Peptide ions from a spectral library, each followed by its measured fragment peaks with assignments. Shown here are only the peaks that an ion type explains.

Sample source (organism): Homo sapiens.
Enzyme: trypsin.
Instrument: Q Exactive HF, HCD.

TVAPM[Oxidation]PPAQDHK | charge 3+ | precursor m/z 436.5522
147.112: 0.20 y1
173.128: 1.00 a2
183.112: 0.05 b2-H2O
201.123: 0.35 b2
272.158: 0.04 b3
284.171: 0.12 y2
297.154: 0.05 internal PAQ
387.697: 0.05 y7-H2O++
396.701: 0.14 y7++
509.235: 0.13 internal PPAQD
518.746: 0.33 y9++
522.269: 0.07 y10-CH4SO++
554.270: 0.13 y10++
598.293: 0.08 y5
695.343: 0.19 y6
792.397: 0.92 y7
Match confidence: 0.99

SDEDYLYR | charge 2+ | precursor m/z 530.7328
175.071: 0.35 a2
175.118: 0.41 y1
203.066: 0.35 b2
245.077: 0.24 internal DE
332.108: 0.15 b3
338.181: 0.37 y2
451.264: 0.38 y3
614.325: 0.72 y4
729.360: 0.89 y5
858.402: 1.00 y6
Match confidence: 0.99

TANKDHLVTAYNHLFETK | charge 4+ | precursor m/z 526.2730
145.097: 0.98 a2
147.113: 0.27 y1
173.092: 0.45 b2
173.129: 0.17 internal VT-CO
183.112: 0.08 internal VT-H2O
201.124: 0.14 internal VT
230.150: 0.15 y2-H2O
233.165: 0.15 internal LF-CO
248.161: 1.00 y2
251.150: 0.14 internal HL
253.093: 0.09 internal DH
261.161: 0.13 internal LF
277.118: 0.12 internal FE
334.162: 0.41 b6++
359.192: 0.11 y3-H2O
366.177: 0.09 internal DHL
381.699: 0.14 b7-H2O++
387.711: 0.09 y6++
390.705: 0.24 b7++
440.240: 0.18 b8++
444.734: 0.12 y7++
481.757: 0.08 b9-H2O++
489.242: 0.12 b13+++
495.232: 0.10 internal NKDH
501.012: 0.08 y17++++
501.267: 0.08 y17++++ iso1
512.246: 0.11 b5-H2O
517.272: 0.22 b10-H2O++
517.763: 0.11 b10-NH3++
521.770: 0.12 precursor-H2O++++
522.018: 0.21 precursor-NH3++++
522.272: 0.20 precursor-NH3++++ iso1
524.273: 0.47 y4
530.258: 0.10 b5
561.784: 0.31 y9++
603.797: 0.15 y10-NH3++
605.986: 0.19 y15+++
612.307: 0.69 y10++
637.356: 0.43 y5
639.325: 0.10 a6
643.998: 0.28 y16+++
644.333: 0.51 y16+++ iso1
649.310: 0.12 b6-H2O
653.332: 0.09 y11-NH3++
656.326: 0.12 b12-NH3++
661.844: 0.37 y11++
662.343: 0.40 y11++ iso1
664.831: 0.14 b12++
665.336: 0.15 b12++ iso1
667.315: 0.57 b6
667.676: 0.17 y17+++
668.010: 0.24 y17+++ iso1
718.383: 0.14 y12++
774.414: 0.21 y6
780.399: 0.10 b7
888.454: 0.13 y7
1051.520: 0.21 y8
1122.553: 0.11 y9
1223.606: 0.20 y10
Match confidence: 0.99

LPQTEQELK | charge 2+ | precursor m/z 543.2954
147.113: 0.10 y1
183.149: 0.07 a2
211.143: 0.07 b2
226.118: 0.09 internal PQ
260.196: 0.08 y2
429.221: 0.04 y7-H2O++
477.746: 0.08 y8-H2O++
478.243: 0.10 y8-NH3++
486.752: 1.00 y8++
646.336: 0.03 y5
713.309: 0.05 internal PQTEQE
747.386: 0.26 y6
826.399: 0.05 b7
857.434: 0.05 y7-H2O
858.422: 0.08 y7-NH3
875.445: 0.22 y7
972.491: 0.13 y8
Match confidence: 0.99